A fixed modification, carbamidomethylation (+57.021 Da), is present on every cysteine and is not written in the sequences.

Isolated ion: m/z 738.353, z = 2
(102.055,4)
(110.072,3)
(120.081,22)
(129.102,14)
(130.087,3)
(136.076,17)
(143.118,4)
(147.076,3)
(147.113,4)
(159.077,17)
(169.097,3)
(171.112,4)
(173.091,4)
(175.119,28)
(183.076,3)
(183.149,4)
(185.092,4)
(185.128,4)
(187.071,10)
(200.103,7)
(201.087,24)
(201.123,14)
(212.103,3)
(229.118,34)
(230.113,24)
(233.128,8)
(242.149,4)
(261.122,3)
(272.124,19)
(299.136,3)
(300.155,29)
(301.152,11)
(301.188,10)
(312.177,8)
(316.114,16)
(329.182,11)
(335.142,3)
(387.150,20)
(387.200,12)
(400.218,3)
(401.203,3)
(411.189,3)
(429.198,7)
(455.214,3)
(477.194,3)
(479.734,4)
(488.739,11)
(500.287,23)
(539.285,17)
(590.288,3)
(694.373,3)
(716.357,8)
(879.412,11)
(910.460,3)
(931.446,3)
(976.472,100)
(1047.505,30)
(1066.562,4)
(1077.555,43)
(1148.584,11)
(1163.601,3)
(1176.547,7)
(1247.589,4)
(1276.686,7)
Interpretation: LDAEAPYTDLPDR
Estimated probability: 99%
Modified residues: none | Bond coverage: 9 of 12 | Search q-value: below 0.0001 | Protein match: Uncharacterized protein (MXAN_1613, Q1DBV8) | Protein positions: 52-64 | Protein's organism: Myxococcus xanthus
Marked peaks:
mz,ion
976.472,y8
229.118,b2
1047.505,y9
300.155,b3
175.119,y1
201.087,int(AE)
500.287,y4
387.150,int(DAEA)
272.124,int(AEA)
159.077,int(DA-CO)
136.076,Imm-Y
316.114,int(DAE)
201.123,a2
387.200,y3
488.739,y8 2+
879.412,y7
187.071,int(DA)
233.128,int(PY-CO)
716.357,y6
429.198,b4
1176.547,y10
479.734,y8-H2O 2+
1247.589,y11
102.055,Imm-E
173.091,int(AE-CO)
477.194,int(PYTD)
261.122,int(PY)
401.203,a4
411.189,b4-H2O
183.076,int(AE-H2O)
169.097,int(AP)

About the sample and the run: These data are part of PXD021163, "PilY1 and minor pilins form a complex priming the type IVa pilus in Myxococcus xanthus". Sample origin: Myxococcus xanthus DK 1622. Sample details: strain: DK1622 derivative. The sample was digested using trypsin. Mass spectrometer: Q Exactive.